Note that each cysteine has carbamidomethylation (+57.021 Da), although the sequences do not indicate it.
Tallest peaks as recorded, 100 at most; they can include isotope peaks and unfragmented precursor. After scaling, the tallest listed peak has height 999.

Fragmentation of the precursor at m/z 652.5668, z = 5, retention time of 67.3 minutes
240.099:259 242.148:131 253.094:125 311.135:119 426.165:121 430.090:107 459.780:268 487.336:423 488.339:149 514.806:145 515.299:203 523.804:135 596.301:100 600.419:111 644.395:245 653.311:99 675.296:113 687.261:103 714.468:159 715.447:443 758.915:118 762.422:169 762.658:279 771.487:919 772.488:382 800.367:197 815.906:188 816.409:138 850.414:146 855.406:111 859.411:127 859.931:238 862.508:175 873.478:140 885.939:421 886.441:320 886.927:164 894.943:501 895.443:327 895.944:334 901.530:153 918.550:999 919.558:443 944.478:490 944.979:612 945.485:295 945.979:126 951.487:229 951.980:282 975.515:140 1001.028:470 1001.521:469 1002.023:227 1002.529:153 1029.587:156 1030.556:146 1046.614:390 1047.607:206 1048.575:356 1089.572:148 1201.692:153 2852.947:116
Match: VLGFSHEEIISMLRMVSAVLQFGNIALKR 0.90
Modified residues: none | Error: +6.0 ppm | Share of listed intensity explained: 41% | Bond coverage: 8 of 28 | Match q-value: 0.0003 | Protein match: Myosin-14 (MYH14, Q7Z406) | Location: 354-382 | Taxon: Homo sapiens
Labelled peaks: 242.15 [internal LQ], 459.78 [y8++], 487.34 [y4+], 488.34 [y4+ iso1], 515.30 [y9-NH3++], 523.80 [y9++], 600.42 [y5+], 714.47 [y6+], 771.49 [y7+], 772.49 [y7+ iso1], 873.48 [y23+++], 901.53 [y8-NH3+], 918.55 [y8+], 919.56 [y8+ iso1], 1001.03 [b18++], 1001.52 [b18++ iso1], 1002.02 [b18++ iso2], 1002.53 [b18++ iso3], 1029.59 [y9-NH3+], 1046.61 [y9+]

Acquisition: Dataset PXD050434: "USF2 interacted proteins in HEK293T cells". The specimen is from Homo sapiens. USF2 was identified as a repressor of lysosomal genes, and this study seeks its co-repressor complex. GFP-tagged USF2 was overexpressed in HEK293T cells and pulled down with GFP-Trap beads, and the co-purified proteins were identified by LC-MS/MS. Recorded for this sample: strain: HEK293T; material: cells; genotype: overexpression of GFP-USF2; treatment: GFP-Trap pull-down (bait GFP-USF2); extract: GFP-Trap eluate. The digesting enzyme was trypsin. Fragmentation by HCD; spectra measured on Orbitrap Exploris 240.